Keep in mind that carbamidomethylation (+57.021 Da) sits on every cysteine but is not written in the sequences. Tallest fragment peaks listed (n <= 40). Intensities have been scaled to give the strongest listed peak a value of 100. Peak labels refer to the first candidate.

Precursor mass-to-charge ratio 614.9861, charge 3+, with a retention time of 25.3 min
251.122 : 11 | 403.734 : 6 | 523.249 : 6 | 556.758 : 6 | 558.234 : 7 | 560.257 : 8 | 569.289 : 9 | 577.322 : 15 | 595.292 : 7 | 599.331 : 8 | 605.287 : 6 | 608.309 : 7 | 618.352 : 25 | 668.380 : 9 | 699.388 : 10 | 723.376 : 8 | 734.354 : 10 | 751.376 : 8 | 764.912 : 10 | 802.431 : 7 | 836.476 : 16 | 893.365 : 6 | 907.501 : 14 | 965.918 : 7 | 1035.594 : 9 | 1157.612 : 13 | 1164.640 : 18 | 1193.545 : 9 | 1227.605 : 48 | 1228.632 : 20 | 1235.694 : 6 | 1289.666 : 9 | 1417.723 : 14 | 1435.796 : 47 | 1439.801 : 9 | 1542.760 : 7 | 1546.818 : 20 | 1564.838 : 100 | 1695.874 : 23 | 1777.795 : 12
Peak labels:
y5	723.376
y6	836.476
y7	907.501
y8	1035.594
y9	1164.640
y10	1235.694
y10 2+	618.352
y12	1435.796
y13	1564.838
y14	1695.874
y13-H2O	1546.818
a2	251.122
Proposed peptide: FMETVAEKALQEYRK (high, 99%)
Calculated monoisotopic mass: 1841.9346 Da; Error: +1.0 ppm; Bonds covered: 9 of 14; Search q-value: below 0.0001; Organism: Homo sapiens

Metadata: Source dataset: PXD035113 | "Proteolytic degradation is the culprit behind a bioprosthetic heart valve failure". The sample analysed here came from Homo sapiens. Cleaved with trypsin. MS used: maXis.